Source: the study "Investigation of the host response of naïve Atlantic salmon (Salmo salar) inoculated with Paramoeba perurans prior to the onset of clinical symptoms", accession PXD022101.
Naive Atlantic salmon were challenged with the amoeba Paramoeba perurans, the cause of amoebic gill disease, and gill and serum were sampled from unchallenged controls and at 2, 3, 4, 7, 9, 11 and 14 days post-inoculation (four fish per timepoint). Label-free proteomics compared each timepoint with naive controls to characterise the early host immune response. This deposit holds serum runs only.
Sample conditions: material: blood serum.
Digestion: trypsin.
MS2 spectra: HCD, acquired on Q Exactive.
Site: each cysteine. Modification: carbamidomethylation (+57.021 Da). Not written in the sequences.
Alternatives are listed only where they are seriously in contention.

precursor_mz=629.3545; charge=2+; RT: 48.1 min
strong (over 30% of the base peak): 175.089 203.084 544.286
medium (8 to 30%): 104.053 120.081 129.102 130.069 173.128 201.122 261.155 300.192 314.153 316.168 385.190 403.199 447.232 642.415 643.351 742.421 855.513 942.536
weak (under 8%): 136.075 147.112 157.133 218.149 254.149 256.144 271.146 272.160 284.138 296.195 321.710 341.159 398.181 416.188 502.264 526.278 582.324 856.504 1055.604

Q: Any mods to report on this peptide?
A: None.

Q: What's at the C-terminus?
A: K, that is, lysine.

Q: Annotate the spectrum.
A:
* 104.053 = imm M
* 129.102 = y1-H2O
* 147.112 = y1
* 173.128 = IS-CO internal
* 175.089 = a2
* 201.122 = IS internal
* 203.084 = b2
* 254.149 = AIS-H2O internal
* 256.144 = PW-CO internal
* 261.155 = y3
* 272.160 = AIS internal
* 284.138 = PW internal
* 296.195 = VVP internal
* 300.192 = SLV internal
* 316.168 = b3
* 341.159 = PWG internal
* 385.190 = b4-H2O
* 398.181 = PWGG internal
* 403.199 = b4
* 447.232 = y4
* 544.286 = y5
* 643.351 = y6
* 742.421 = y7
* 855.513 = y8
* 942.536 = y9

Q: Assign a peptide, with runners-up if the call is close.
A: MAISLVVPWGGK
Reliability: confident

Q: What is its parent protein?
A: Apolipoprotein B-100 (apoba, A0A1S3SQ44), residues 1255 to 1266.